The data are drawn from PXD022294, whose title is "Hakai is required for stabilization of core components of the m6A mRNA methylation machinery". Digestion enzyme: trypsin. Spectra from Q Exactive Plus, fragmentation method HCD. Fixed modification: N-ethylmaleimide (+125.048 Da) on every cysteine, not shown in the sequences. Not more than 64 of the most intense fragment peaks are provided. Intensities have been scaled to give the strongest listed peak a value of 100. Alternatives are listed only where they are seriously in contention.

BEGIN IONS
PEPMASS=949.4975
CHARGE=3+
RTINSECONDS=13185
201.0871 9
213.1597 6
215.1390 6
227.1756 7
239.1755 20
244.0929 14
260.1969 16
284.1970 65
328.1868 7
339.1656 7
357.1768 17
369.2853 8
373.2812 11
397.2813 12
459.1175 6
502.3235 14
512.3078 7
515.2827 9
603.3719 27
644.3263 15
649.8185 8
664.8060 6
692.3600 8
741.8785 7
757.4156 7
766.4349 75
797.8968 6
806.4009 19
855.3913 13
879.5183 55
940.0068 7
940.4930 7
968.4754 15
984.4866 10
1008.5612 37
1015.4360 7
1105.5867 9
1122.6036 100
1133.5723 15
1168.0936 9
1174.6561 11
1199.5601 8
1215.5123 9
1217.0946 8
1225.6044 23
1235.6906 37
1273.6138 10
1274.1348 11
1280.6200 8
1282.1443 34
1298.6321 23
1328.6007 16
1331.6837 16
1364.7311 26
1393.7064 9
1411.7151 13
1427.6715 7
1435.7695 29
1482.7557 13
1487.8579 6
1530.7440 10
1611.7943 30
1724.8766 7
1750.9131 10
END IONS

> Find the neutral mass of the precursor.
The neutral mass is 2845.471 Da, from (m/z − 1.00728) × 3.

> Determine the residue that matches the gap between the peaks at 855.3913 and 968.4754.
The spacing of 113.0841 matches leucine or isoleucine (L/I), whose residue mass is 113.0841.

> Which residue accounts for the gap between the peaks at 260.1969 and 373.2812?
The match is leucine or isoleucine (L/I): gap 113.0843, residue mass 113.0841.

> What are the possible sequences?
LAVLDDCIKDSLAEINELYTEIIK (prob. 99%)

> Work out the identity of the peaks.
y2 = 260.1969; y3 = 373.2812; y4 = 502.3235; y5 = 603.3719; y6 = 766.4349; y7 = 879.5183; y8 = 1008.5612; y9 = 1122.6036; y10 = 1235.6906; y11 = 1364.7311; y12 = 1435.7695; y15 = 1750.9131; y16++ = 940.0068; y19++ = 1168.0936; y20++ = 1225.6044; y21++ = 1282.1443; y22++ = 1331.6837; b3 = 284.1970; b4 = 397.2813; b5 = 512.3078; b7 = 855.3913; b8 = 968.4754; b11 = 1298.6321; b11++ = 649.8185; b12 = 1411.7151; b13 = 1482.7557; b13++ = 741.8785; b14 = 1611.7943; b14++ = 806.4009; b15 = 1724.8766; b17++ = 984.4866; y9-NH3 = 1105.5867; y20-NH3++ = 1217.0946; b11-H2O = 1280.6200; b12-H2O = 1393.7064; a4 = 369.2853; internal AE = 201.0871; internal VL = 213.1597; internal II = 227.1756; internal NE = 244.0929; internal VLD = 328.1868; internal EIN-H2O = 339.1656; internal EIN = 357.1768; internal DDC = 459.1175